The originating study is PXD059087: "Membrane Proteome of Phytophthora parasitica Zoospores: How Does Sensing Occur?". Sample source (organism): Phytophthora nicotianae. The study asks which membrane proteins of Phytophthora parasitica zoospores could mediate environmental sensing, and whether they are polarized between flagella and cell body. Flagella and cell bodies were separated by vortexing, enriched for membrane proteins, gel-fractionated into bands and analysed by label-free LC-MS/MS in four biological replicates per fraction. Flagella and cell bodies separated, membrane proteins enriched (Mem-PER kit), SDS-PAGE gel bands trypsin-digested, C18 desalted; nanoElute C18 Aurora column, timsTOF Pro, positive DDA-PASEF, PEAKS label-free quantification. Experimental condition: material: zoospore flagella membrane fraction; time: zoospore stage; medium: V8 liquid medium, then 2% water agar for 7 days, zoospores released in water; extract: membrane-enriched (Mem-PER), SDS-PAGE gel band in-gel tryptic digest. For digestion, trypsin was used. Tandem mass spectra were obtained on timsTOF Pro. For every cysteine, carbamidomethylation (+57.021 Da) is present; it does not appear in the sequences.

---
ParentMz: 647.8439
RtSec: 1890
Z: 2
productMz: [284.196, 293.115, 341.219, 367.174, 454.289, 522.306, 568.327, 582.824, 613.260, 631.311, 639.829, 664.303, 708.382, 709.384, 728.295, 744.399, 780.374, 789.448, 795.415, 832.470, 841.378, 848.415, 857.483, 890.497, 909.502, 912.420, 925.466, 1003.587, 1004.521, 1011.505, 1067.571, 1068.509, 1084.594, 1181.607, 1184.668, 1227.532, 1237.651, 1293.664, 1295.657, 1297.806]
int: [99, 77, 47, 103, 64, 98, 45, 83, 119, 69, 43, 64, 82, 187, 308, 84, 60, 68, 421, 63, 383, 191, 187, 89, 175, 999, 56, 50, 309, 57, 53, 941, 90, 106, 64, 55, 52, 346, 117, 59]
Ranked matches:
- LLGVAIN(+0.98)GM(+15.99)FDK (very high)
Modifications: deamidation on N7 and oxidation on M9 | Matched intensity: 49% | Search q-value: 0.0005 | Precursor neutral mass: 1293.673 Da | Order not shown by the fragments: G8-K12
Matched peaks:
* 284.20 = b3
* 341.22 = int(LGVA)
* 613.26 = y5
* 728.30 = y6
* 841.38 = y7
* 848.42 = y8-CH4SO
* 912.42 = y8
* 1068.51 = y10
* 1181.61 = y11